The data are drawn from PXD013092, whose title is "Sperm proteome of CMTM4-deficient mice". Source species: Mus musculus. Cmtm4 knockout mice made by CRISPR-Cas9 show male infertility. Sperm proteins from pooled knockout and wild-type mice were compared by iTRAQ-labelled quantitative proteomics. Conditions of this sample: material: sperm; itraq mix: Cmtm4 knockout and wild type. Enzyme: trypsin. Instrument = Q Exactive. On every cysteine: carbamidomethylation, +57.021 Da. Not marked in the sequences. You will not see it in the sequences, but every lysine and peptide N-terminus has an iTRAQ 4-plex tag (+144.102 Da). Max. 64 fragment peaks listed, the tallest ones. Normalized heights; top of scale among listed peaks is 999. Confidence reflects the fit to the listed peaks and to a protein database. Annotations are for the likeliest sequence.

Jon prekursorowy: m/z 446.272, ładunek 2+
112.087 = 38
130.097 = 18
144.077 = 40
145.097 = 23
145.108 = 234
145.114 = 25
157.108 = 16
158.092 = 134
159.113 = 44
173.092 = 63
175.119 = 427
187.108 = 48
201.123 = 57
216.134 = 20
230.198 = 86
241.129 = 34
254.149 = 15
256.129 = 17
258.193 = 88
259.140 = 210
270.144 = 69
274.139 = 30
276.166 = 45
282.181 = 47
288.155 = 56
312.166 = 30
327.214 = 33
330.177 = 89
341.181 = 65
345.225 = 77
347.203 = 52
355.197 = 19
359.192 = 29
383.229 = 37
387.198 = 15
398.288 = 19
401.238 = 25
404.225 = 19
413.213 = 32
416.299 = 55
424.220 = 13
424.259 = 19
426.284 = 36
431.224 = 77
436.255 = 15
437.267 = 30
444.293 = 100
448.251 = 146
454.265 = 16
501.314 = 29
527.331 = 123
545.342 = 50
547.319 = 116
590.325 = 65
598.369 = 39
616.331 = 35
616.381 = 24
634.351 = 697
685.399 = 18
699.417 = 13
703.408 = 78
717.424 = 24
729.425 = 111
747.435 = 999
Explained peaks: {"112.087": "Imm-R-NH3", "145.097": "internal TA-CO", "145.108": "tag ion", "157.108": "y1-H2O", "158.092": "y1-NH3", "159.113": "internal SV-CO", "173.092": "internal TA", "175.119": "y1", "187.108": "internal SV", "201.123": "internal VT", "230.198": "a1", "256.129": "internal TAT-H2O", "258.193": "b1", "259.140": "y2-NH3", "270.144": "internal SVT-H2O", "274.139": "internal TAT", "276.166": "y2", "288.155": "internal SVT", "327.214": "b2-H2O", "330.177": "y3-NH3", "345.225": "b2", "347.203": "y3", "359.192": "internal SVTA", "416.299": "a3", "426.284": "b3-H2O", "431.224": "y4-NH3", "437.267": "parent-H2O++", "444.293": "b3", "448.251": "y4", "527.331": "b4-H2O", "545.342": "b4", "547.319": "y5", "598.369": "b5-H2O", "616.381": "b5", "634.351": "y6", "699.417": "b6-H2O", "717.424": "b6"}
Leading candidate: LSVTATR
Confidence: 99%
Modified residues: only the fixed ones
Elemental formula: C35[13C]3H70N11[15N]O12
Theoretical neutral mass: 890.5307 Da
Bonds covered: 6 of 6
Order taken from the database: none